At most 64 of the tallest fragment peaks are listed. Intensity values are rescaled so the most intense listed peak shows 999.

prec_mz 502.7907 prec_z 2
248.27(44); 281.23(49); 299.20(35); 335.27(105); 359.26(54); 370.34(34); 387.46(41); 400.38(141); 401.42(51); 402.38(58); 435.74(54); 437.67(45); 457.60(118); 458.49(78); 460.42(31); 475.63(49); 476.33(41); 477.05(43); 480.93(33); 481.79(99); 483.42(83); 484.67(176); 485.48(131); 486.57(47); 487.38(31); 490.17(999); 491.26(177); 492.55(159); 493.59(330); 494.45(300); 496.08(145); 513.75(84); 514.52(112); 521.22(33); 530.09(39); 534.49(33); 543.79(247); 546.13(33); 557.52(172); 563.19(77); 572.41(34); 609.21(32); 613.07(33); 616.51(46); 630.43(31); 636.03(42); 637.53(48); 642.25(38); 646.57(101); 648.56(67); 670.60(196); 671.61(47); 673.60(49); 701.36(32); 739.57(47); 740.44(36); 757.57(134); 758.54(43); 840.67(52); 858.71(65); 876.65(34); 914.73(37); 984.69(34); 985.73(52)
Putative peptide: RSDVVISTK
Chance of being right: 98%
Matched intensity: 22% | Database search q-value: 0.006 | Protein match: Probable voltage-gated potassium channel subunit beta (SELMODRAFT_231617, D8RAQ6) | Residues: 74-82 | Organism: Selaginella moellendorffii | Precursor neutral mass: 1003.567 Da | Residues the ladder does not order: R1-D3
Assignments: 248.27 = y2, 335.27 = y3, 493.59 = p-H2O++, 557.52 = b5, 646.57 = y6, 670.60 = b6, 671.61 = b6 isotope, 739.57 = b7-H2O, 757.57 = b7, 758.54 = b7 isotope, 840.67 = b8-H2O, 858.71 = b8

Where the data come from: The sample is from Selaginella moellendorffii. Digestion: trypsin. The instrument used was Orbitrap Fusion Lumos. Fragment masses are of low resolution, good to about 0.5 m/z.